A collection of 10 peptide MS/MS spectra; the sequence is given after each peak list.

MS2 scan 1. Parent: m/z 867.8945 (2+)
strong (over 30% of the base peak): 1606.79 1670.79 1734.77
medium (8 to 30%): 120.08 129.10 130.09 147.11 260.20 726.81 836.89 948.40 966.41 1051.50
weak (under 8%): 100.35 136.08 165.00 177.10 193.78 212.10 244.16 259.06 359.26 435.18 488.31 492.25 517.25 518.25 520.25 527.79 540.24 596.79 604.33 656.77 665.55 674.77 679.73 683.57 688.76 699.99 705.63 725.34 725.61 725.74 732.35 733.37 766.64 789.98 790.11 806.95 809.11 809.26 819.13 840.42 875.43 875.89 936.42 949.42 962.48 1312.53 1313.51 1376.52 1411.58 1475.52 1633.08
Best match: GFSGGM[Oxidation]RDM[Oxidation]FEEVLK
Match confidence: 90%
Modifications: oxidation on M6 and oxidation on M9
Interpreted peaks: 147.11: y(1), 260.20: y(2), 359.26: y(3), 488.31: y(4), 1376.52: b(12), 688.76: b(12) 2+, 129.10: y(1)-H2O, 130.09: y(1)-NH3, 962.48: y(8)-CH4SO, 177.10: a(2), 1734.77: p, 120.08: imm. F

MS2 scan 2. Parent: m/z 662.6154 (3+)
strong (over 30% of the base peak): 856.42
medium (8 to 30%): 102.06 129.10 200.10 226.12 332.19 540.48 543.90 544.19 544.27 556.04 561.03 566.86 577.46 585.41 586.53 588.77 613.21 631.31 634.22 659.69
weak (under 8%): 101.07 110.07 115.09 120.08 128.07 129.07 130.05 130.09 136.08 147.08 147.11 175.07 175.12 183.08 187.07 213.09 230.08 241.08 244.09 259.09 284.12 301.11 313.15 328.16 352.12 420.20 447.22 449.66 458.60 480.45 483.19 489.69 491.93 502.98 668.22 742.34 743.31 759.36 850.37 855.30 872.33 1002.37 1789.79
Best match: AQQGDGGEEEEPQSPDGQK
Match confidence: 99%
Modifications: none
Interpreted peaks: 147.11: y(1), 332.19: y(3), 447.22: y(4), 544.27: y(5), 631.31: y(6), 759.36: y(7), 856.42: y(8), 200.10: b(2), 328.16: b(3), 872.33: b(9), 129.10: y(1)-H2O, 130.09: y(1)-NH3, 742.34: y(7)-NH3, 420.20: y(8)-NH3 2+, 183.08: b(2)-NH3, 483.19: b(5)-NH3, 230.08: int GDG, 244.09: int GGE, 301.11: int QGD, 313.15: int PQS, 101.07: imm. Q, 102.06: imm. E

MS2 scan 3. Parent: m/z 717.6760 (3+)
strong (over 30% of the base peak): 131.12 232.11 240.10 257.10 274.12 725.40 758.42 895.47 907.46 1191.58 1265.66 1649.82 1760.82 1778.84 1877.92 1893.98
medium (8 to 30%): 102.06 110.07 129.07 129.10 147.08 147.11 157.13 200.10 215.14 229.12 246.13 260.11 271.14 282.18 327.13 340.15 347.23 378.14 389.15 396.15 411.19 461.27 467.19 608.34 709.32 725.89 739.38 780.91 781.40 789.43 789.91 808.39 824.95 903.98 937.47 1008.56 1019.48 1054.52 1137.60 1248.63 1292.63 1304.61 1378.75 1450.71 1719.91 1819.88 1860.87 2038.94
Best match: IC[Carbamidomethyl]VEAQSATHDTVMFNSIK
Match confidence: 99%
Modifications: carbamidomethylation on C2
Interpreted peaks: 147.11: y(1), 347.23: y(3), 461.27: y(4), 608.34: y(5), 739.38: y(6), 1054.52: y(9), 1191.58: y(10), 1292.63: y(11), 1450.71: y(13), 1778.84: y(16), 1877.92: y(17), 1019.48: y(18) 2+, 274.12: b(2), 129.10: y(1)-H2O, 1760.82: y(16)-H2O, 1860.87: y(17)-NH3, 246.13: a(2), 389.15: int C[Carbamidomethyl]VE, 102.06: imm. E, 110.07: imm. H

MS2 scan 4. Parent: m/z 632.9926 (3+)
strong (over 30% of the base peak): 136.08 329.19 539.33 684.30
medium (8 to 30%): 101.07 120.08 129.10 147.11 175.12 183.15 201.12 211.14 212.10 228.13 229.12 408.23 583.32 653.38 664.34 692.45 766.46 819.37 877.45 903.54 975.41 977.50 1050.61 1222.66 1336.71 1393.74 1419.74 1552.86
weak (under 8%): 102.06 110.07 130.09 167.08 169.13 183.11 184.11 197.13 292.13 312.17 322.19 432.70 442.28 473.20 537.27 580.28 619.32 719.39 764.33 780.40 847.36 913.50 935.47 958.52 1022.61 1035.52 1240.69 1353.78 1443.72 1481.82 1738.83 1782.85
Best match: GVPNPVEM[Oxidation]YQLNPIPGR
Match confidence: 90%
Modifications: oxidation on M8
Interpreted peaks: 175.12: y(1), 329.19: y(3), 442.28: y(4), 539.33: y(5), 653.38: y(6), 766.46: y(7), 312.17: y(3)-NH3, 129.10: a(2), 408.23: int VPNP, 473.20: int PVEM[Oxidation], 537.27: int PNPVE, 684.30: int PNPVEM[Oxidation], 764.33: int PVEM[Oxidation]YQ, 101.07: imm. Q, 102.06: imm. E, 136.08: imm. Y

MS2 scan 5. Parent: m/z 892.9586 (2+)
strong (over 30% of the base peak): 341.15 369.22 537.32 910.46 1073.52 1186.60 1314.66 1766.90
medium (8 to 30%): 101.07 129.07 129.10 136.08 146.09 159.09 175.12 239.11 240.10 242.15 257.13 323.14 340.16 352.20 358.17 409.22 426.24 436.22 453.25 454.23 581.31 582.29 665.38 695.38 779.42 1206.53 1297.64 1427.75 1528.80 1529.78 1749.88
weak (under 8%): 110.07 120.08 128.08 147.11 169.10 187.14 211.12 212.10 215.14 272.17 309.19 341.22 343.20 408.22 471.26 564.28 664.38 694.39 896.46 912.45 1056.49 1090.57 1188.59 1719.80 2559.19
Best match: QQTLQLYMNQPAPPR
Match confidence: 99%
Modifications: none
Interpreted peaks: 175.12: y(1), 272.17: y(2), 369.22: y(3), 537.32: y(5), 665.38: y(6), 779.42: y(7), 910.46: y(8), 1073.52: y(9), 1186.60: y(10), 1314.66: y(11), 1427.75: y(12), 1528.80: y(13), 257.13: b(2), 358.17: b(3), 471.26: b(4), 352.20: y(3)-NH3, 1056.49: y(9)-NH3, 1297.64: y(11)-NH3, 239.11: b(2)-H2O, 240.10: b(2)-NH3, 340.16: b(3)-H2O, 341.15: b(3)-NH3, 453.25: b(4)-H2O, 454.23: b(4)-NH3, 581.31: b(5)-H2O, 582.29: b(5)-NH3, 694.39: b(6)-H2O, 695.38: b(6)-NH3, 101.07: a(1), 169.10: int PA, 187.14: int TL-CO, 215.14: int TL, 242.15: int LQ, 343.20: int QTL, 136.08: imm. Y

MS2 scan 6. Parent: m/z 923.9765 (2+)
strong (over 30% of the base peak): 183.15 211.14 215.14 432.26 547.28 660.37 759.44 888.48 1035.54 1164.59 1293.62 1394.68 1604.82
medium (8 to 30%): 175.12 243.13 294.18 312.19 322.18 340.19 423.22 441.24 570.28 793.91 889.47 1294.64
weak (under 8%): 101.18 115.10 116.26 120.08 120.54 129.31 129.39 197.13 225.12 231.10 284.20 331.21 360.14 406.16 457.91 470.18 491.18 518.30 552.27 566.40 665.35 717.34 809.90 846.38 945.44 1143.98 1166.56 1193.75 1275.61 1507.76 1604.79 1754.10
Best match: ELPLTEEFEVIDTGVR
Match confidence: 99%
Modifications: none
Interpreted peaks: 175.12: y(1), 331.21: y(3), 432.26: y(4), 547.28: y(5), 660.37: y(6), 759.44: y(7), 888.48: y(8), 1035.54: y(9), 1164.59: y(10), 1394.68: y(12), 1507.76: y(13), 1604.82: y(14), 243.13: b(2), 340.19: b(3), 1275.61: y(11)-H2O, 793.91: y(14)-H2O 2+, 225.12: b(2)-H2O, 322.18: b(3)-H2O, 665.35: b(6)-H2O, 215.14: a(2), 312.19: a(3), 183.15: int LP-CO, 211.14: int LP, 231.10: int TE, 360.14: int TEE, 406.16: int EEF, 441.24: int PLTE, 570.28: int PLTEE, 717.34: int PLTEEF, 120.08: imm. F

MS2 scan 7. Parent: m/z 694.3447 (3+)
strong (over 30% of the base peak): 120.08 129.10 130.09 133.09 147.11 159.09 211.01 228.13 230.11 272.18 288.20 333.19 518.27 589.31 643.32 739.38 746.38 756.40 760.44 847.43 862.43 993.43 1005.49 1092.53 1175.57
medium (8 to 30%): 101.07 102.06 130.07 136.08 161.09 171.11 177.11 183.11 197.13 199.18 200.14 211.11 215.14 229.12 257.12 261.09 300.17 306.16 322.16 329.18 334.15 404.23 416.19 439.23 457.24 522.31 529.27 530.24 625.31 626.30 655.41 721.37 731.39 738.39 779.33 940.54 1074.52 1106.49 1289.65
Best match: HQDEPTAVDLLMEVENIK
Match confidence: 90%
Modifications: none
Interpreted peaks: 147.11: y(1), 731.39: y(6), 862.43: y(7), 779.33: b(7), 993.43: b(9), 129.10: y(1)-H2O, 130.09: y(1)-NH3, 101.07: imm. Q, 102.06: imm. E

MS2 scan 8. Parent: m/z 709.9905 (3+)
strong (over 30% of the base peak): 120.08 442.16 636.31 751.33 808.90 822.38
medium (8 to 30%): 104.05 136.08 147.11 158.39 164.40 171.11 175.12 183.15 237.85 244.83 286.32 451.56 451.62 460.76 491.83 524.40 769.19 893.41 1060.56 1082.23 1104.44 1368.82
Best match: DTSTVEDVMGSLAADGGEFAR
Match confidence: 90%
Modifications: none
Interpreted peaks: 175.12: y(1), 636.31: y(6), 751.33: y(7), 822.38: y(8), 893.41: y(9), 1104.44: b(11)-H2O, 104.05: imm. M, 120.08: imm. F

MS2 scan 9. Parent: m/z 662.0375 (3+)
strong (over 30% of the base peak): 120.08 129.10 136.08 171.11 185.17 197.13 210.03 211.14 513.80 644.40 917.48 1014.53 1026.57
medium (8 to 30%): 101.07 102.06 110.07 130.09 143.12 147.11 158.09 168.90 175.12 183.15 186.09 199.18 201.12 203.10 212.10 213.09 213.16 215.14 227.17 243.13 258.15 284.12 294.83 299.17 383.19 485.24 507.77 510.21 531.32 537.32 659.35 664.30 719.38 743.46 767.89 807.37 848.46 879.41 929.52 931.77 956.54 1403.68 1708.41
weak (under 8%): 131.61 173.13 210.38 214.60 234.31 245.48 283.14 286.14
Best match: LGSTSLGIQTPDAVIIAAEK
Match confidence: 90%
Modifications: none
Interpreted peaks: 147.11: y(1), 531.32: y(5), 644.40: y(6), 743.46: y(7), 929.52: y(9), 1026.57: y(10), 513.80: y(10) 2+, 171.11: b(2), 258.15: b(3), 129.10: y(1)-H2O, 130.09: y(1)-NH3, 143.12: a(2), 284.12: int PDA, 299.17: int GIQ, 383.19: int PDAV, 101.07: imm. Q, 102.06: imm. E

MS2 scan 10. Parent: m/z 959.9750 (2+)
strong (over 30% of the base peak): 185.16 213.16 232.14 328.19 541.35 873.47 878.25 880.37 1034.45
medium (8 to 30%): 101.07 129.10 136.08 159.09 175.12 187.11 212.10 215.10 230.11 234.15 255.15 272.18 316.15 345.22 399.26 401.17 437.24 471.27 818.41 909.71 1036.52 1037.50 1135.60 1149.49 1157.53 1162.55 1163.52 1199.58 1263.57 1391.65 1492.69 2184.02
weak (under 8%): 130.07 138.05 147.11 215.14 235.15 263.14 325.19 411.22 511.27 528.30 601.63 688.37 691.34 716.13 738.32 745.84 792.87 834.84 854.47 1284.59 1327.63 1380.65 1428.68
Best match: LVDVTQTDETEM[Oxidation]PVLGR
Match confidence: 99%
Modifications: oxidation on M12
Interpreted peaks: 175.12: y(1), 232.14: y(2), 345.22: y(3), 541.35: y(5), 1162.55: y(10), 1391.65: y(12), 1492.69: y(13), 213.16: b(2), 328.19: b(3), 528.30: b(5), 854.47: y(8)-CH4SO, 185.16: a(2), 316.15: int DVT, 101.07: imm. Q

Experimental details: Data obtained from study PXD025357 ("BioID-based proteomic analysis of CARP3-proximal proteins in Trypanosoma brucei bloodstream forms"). This one is from Trypanosoma brucei. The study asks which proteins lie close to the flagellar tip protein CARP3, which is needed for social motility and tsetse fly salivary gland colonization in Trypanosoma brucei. The peptides result from digestion with trypsin. Data acquired on Q Exactive. Peaks come from MaxQuant's processed lists, in which most multiply charged fragments are given as 1+.